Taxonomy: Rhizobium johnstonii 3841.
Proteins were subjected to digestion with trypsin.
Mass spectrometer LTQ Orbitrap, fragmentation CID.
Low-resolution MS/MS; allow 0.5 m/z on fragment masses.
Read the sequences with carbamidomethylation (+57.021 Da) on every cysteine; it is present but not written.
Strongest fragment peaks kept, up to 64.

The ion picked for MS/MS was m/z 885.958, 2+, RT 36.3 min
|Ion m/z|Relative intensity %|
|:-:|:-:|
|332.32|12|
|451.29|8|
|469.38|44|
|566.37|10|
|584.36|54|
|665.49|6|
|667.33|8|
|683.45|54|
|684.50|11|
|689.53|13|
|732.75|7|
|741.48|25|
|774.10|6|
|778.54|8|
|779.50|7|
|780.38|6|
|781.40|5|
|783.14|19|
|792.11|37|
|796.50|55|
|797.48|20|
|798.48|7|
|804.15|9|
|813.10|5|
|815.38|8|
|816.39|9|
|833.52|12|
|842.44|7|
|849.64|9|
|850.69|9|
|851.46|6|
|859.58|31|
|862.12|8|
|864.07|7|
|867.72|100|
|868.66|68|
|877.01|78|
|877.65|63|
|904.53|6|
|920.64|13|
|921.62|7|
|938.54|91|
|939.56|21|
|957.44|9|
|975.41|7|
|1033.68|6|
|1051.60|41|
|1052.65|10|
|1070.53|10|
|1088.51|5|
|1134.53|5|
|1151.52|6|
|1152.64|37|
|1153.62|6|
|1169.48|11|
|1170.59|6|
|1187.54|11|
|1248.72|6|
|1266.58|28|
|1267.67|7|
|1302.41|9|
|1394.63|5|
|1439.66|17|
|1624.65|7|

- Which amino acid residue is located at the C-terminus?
  That is lysine (K).

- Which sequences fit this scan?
  STTSQNTLAALVDHGQK
Assignment confidence: 0.99

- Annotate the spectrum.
  y3+ 332.32, y4-H2O+ 451.29, y4+ 469.38, y5-H2O+ 566.37, y5+ 584.36, y6-H2O+ 665.49, y6+ 683.45, y6+ M+1 684.50, y14++ 741.48, y7-H2O+ 778.54, y15-H2O++ 783.14, y15++ 792.11, y7+ 796.50, y7+ M+1 797.48, b16++ 813.10, b8-H2O+ 815.38, b8-NH3+ 816.39, b8+ 833.52, y16++ 842.44, y8-H2O+ 849.64, y8+ 867.72, y8+ M+1 868.66, precursor-H2O++ 877.01, b9+ 904.53, y9-H2O+ 920.64, y9+ 938.54, y9+ M+1 939.56, b10-H2O+ 957.44, b10+ 975.41, y10-H2O+ 1033.68, y10+ 1051.60, y10+ M+1 1052.65, b11-H2O+ 1070.53, b11+ 1088.51, y11-H2O+ 1134.53, y11+ 1152.64, y11+ M+1 1153.62, b12-H2O+ 1169.48, b12+ 1187.54, y12-H2O+ 1248.72, y12+ 1266.58, y12+ M+1 1267.67, y13+ 1394.63, b14+ 1439.66, b16+ 1624.65

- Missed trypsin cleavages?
  Zero.